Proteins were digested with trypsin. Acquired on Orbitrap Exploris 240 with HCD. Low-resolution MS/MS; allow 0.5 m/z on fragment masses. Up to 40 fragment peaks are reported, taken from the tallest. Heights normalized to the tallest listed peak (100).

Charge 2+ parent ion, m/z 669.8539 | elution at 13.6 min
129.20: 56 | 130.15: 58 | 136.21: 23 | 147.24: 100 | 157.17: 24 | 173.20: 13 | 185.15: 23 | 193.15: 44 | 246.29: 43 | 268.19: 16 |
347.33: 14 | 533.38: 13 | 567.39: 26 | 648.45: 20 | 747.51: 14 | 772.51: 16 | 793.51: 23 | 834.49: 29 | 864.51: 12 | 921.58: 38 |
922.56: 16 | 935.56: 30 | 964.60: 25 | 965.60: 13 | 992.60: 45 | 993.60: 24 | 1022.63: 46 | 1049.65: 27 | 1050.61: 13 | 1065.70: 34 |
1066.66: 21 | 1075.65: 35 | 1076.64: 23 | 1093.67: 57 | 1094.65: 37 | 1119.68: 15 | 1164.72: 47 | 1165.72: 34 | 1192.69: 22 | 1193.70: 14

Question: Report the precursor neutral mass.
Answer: Taking the proton mass 1.00728 off the m/z and then multiplying by 2 gives 1337.693 Da.

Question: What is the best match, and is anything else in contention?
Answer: (pyro)-QEIGRPEAGATVK
Confidence: secure
Alternatives: nothing close

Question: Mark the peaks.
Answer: 129.20 is y1-H2O; 130.15 is y1-NH3; 147.24 is y1; 246.29 is y2; 347.33 is y3; 567.39 is b5; 772.51 is y8; 793.51 is b7; 864.51 is b8; 921.58 is b9; 922.56 is b9 isotope; 964.60 is a10; 992.60 is b10; 993.60 is b10 isotope; 1075.65 is b11-H2O; 1093.67 is b11; 1094.65 is b11 isotope; 1192.69 is b12; 1193.70 is b12 isotope

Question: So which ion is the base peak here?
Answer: m/z 147.24 is due to y1, that is, the last residue (K), charge 1+.

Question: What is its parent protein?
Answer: Heterogeneous nuclear ribonucleoprotein A1, A2/B1 homolog isoform X1 (552027, A0A7M7GPH2), residues 96 to 108.

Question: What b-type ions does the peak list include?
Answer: b5, b7, b8, b9, b10, b11 and b12.

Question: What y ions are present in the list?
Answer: y1, y2, y3 and y8.